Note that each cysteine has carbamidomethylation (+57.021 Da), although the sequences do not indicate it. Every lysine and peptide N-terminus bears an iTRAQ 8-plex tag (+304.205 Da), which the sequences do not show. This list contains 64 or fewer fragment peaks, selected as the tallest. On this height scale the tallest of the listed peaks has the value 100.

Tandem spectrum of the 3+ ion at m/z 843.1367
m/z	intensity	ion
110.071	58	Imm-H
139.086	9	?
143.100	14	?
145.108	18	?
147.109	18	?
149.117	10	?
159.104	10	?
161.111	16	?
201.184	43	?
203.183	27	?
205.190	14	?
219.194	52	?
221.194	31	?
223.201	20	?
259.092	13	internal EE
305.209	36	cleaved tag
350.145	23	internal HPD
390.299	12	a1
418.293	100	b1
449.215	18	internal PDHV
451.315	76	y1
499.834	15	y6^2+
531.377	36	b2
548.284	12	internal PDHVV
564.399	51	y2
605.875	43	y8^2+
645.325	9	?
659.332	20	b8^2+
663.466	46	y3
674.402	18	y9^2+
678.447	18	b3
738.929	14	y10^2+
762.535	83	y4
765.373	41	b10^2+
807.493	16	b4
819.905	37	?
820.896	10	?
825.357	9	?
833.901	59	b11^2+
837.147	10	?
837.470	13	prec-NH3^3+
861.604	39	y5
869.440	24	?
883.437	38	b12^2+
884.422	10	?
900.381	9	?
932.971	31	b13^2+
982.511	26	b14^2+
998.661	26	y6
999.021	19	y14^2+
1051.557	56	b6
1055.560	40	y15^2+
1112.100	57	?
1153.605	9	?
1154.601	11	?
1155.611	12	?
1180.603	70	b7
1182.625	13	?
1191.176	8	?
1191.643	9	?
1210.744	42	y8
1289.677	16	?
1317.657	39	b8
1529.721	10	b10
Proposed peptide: ILFEEDEHPDHVVVIK
P(correct): 0.99
Modifications: only the fixed ones
Cleavages seen: 13 of 15
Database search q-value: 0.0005
Protein match: inositol-3-phosphate synthase (PHATRDRAFT_45120, B7FWI9)
Location: 370-385
Species: Phaeodactylum tricornutum

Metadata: Derived from Phaeodactylum tricornutum. Sample conditions: material: cells. Enzyme: trypsin. Mass spectrometer: LTQ Orbitrap Velos.